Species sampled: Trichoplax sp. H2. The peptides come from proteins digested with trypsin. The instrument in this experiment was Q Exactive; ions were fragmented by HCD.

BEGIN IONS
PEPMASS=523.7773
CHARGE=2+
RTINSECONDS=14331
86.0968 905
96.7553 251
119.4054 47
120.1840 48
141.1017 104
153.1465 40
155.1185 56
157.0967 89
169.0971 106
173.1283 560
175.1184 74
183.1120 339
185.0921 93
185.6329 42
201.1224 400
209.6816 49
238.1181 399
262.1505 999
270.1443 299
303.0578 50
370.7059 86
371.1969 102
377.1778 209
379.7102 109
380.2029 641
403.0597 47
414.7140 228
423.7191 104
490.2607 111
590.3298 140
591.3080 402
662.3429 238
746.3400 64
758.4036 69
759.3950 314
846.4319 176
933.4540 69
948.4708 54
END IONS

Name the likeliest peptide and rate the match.
SLSPASTIDR (99%)

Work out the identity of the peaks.
86.0968 is Imm-L/I; 141.1017 is internal PA-CO; 157.0967 is internal SP-CO; 169.0971 is internal PA; 173.1283 is a2; 175.1184 is y1; 183.1120 is b2-H2O; 185.0921 is internal SP; 201.1224 is b2; 270.1443 is b3-H2O; 371.1969 is y7-H2O^2+; 380.2029 is y7^2+; 414.7140 is y8-H2O^2+; 423.7191 is y8^2+; 591.3080 is y5; 662.3429 is y6; 759.3950 is y7; 846.4319 is y8

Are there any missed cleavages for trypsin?
The peptide contains none.